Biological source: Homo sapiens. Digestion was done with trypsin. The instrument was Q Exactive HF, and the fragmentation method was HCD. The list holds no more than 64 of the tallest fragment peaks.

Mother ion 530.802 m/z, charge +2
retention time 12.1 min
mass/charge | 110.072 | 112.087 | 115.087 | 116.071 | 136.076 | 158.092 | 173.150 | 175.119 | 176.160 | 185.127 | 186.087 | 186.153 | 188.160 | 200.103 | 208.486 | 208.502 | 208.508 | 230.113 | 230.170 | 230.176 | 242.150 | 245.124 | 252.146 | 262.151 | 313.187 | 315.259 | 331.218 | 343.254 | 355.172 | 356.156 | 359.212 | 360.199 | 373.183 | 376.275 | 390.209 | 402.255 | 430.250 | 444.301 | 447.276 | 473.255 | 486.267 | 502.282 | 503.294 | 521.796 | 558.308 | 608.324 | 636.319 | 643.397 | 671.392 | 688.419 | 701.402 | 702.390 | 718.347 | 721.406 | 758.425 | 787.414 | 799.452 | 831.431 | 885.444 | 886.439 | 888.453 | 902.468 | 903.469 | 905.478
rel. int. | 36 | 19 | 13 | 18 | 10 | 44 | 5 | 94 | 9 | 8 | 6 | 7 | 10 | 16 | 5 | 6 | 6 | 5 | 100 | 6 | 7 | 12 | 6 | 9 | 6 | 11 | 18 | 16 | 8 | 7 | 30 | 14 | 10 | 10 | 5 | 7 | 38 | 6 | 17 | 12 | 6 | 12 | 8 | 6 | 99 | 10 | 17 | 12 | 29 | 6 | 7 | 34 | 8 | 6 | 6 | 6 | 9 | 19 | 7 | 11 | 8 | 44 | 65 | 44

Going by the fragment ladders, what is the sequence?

Precursor at m/z 530.802 and 2+, hence neutral mass 1059.589 Da.

y ladder as read from the C-terminus, with water plus a proton (19.018) as the base:
y1 175.119: +156.101 = R
y2 262.151: +87.032 = S
y3 390.209: +128.058 = Q
y4 503.294: +113.085 = L/I
y6 702.390: +199.096 = possibly A + Q
From the last y ion to the intact peptide (MH+): 358.21 = E with the terminal +229.16

Reading the b ions from the N-terminus, with a proton (1.007) as the start:
b1 359.212: +358.205 = E with the terminal +229.16
b2 430.250: +71.038 = A
b3 558.308: +128.058 = Q
b4 671.392: +113.084 = L/I
b5 799.452: +128.060 = Q
How far from the last b ion to MH+ minus water? 243.13 = possibly R + S

Record: peptide [TMT6plex]-EAQLQSR, matched; mass 1059.588 Da, calculated. Telling L from I takes more than these masses.

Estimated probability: 99%
Assigned peaks:
175.119 → y1
262.151 → y2
390.209 → y3
503.294 → y4
702.390 → y6
359.212 → b1
430.250 → b2
558.308 → b3
671.392 → b4
799.452 → b5
158.092 → y1-NH3
245.124 → y2-NH3
373.183 → y3-NH3
486.267 → y4-NH3
331.218 → a1
402.255 → a2
643.397 → a4
521.796 → p-H2O++
200.103 → internal AQ
242.150 → internal QL
313.187 → internal AQL
112.087 → immonium R-NH3
230.170 → intact tag